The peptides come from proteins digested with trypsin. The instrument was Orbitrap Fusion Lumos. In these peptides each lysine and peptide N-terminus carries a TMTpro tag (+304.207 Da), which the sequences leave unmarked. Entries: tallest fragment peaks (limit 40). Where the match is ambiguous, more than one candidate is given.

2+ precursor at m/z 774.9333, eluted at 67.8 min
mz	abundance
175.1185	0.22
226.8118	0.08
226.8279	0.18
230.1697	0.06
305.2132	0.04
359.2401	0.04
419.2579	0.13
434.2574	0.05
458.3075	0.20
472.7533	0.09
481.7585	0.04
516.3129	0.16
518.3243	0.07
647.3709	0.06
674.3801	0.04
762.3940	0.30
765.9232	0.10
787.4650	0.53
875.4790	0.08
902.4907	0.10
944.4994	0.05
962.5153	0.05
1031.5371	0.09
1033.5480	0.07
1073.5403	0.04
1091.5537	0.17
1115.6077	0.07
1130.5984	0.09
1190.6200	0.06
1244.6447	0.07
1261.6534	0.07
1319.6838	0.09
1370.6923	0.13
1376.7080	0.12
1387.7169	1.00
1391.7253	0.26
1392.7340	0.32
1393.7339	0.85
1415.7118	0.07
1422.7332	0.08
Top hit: NVEDLSEVALR (prob. 0.99)
Share of listed intensity explained: 41%; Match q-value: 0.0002; Observed mass: 1547.852 Da; Order taken from the database: none
Fragment assignments: 787.4650 -> y7 | 762.3940 -> b4 | 175.1185 -> y1 | 458.3075 -> y4 | 1091.5537 -> b7 | 419.2579 -> b1 | 902.4907 -> y8 | 765.9232 -> parent-H2O(2+) | 1130.5984 -> y10 | 1031.5371 -> y9 | 875.4790 -> b5 | 1261.6534 -> b9 | 518.3243 -> b2 | 1244.6447 -> b9-NH3 | 1190.6200 -> b8 | 647.3709 -> b3 | 962.5153 -> b6 | 944.4994 -> b6-H2O | 305.2132 -> intact tag | 674.3801 -> y6 | 1073.5403 -> b7-H2O | 359.2401 -> y3